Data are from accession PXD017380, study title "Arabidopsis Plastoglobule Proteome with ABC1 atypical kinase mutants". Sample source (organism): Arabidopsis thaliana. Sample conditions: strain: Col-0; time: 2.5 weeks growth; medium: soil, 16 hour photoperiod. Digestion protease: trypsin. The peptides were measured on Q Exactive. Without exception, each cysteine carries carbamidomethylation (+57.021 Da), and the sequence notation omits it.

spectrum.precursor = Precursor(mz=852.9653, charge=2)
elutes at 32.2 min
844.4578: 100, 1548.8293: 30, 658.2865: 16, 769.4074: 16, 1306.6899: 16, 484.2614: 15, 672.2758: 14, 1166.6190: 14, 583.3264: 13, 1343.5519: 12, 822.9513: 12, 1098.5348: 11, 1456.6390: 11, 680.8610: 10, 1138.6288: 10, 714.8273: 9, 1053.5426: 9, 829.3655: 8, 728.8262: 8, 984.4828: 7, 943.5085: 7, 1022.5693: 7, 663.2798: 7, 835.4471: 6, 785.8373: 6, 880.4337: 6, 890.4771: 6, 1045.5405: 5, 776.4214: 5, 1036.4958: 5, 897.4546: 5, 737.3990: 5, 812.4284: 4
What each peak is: 943.51: y8, 1306.69: y11, 1548.83: y13, 890.48: b7, 1053.54: b8, 1166.62: b9, 680.86: b11²⁺, 737.40: b12²⁺, 1036.50: b8-NH3, 1138.63: a9, 844.46: prec-NH3²⁺
Top hit: RIEYSLQYIHGIGR
Confidence: near certain
Could also be: none in contention
Error: +3.1 ppm
Share of listed intensity explained: 51%
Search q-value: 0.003
Observed mass: 1703.916 Da
Residues whose order the peaks leave open: I2-E3, Y4-L6, H10-G11, G13-R14